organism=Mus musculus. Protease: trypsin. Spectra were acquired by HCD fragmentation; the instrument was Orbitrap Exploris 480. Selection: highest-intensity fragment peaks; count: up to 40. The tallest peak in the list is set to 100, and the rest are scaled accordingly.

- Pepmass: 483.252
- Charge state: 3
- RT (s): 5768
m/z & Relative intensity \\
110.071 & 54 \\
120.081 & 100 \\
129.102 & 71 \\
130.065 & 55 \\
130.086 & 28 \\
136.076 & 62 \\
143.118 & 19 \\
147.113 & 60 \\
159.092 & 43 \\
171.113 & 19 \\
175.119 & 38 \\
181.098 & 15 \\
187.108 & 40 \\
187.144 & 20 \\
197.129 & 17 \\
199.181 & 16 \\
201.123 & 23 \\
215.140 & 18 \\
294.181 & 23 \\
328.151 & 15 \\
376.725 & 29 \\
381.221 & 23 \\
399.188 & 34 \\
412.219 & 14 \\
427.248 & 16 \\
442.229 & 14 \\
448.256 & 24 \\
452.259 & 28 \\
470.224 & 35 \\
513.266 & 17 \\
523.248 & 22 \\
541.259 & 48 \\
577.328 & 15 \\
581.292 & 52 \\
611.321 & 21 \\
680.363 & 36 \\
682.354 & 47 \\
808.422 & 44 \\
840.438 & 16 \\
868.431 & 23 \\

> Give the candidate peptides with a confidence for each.
PTEAAAVGAVEASFK
Conf.: 99%

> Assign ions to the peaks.
* 120.081 = imm. F
* 129.102 = y1-H2O+
* 130.086 = y1-NH3+
* 147.113 = y1+
* 171.113 = a2+
* 181.098 = b2-H2O+
* 294.181 = y2+
* 328.151 = b3+
* 399.188 = b4+
* 442.229 = a5+
* 470.224 = b5+
* 513.266 = a6+
* 523.248 = b6-H2O+
* 541.259 = b6+
* 581.292 = y5+
* 680.363 = y6+
* 808.422 = y8+